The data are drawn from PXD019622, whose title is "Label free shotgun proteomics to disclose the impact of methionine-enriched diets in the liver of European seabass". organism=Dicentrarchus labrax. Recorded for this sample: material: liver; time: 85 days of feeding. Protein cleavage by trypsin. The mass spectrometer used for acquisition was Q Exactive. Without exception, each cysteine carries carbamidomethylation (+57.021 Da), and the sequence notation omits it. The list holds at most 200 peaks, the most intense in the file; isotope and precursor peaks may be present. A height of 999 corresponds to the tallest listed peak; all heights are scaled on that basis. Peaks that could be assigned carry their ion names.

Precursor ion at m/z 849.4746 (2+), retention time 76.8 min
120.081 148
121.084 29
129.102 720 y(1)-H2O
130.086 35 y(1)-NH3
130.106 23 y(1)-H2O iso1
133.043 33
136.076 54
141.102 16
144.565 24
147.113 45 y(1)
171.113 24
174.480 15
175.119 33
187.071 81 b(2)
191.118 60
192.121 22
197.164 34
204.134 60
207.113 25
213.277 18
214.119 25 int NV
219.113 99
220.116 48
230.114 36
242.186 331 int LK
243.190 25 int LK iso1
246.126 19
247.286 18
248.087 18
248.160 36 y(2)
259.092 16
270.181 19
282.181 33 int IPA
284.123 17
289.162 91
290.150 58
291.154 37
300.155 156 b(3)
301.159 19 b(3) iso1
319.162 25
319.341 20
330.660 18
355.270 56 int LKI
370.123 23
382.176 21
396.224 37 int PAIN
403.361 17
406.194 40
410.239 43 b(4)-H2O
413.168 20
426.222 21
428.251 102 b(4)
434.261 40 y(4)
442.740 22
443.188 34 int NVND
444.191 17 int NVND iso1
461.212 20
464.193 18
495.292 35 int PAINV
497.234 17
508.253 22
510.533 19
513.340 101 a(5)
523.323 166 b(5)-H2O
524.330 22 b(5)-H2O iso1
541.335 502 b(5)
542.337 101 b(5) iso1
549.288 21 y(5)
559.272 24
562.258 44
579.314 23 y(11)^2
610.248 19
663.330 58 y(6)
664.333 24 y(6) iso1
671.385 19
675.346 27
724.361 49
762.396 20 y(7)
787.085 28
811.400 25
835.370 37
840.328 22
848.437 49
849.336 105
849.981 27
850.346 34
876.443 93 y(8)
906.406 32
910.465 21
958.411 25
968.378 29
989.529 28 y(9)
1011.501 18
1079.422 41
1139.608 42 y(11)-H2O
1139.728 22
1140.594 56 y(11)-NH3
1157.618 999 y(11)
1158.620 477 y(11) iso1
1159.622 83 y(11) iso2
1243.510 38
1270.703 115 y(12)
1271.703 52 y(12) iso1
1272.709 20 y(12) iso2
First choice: GELKIPAINVNDSVTK
How sure: near certain, 99%
Also possible: none close
PTMs: none; Elemental formula: C74H128N20O25; Error: -0.8 ppm; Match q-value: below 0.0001; From protein: adenosylhomocysteinase (ahcy, A0A8C4ESD6); Residues whose order the peaks leave open: G1-E2, P6-A7, S13-V14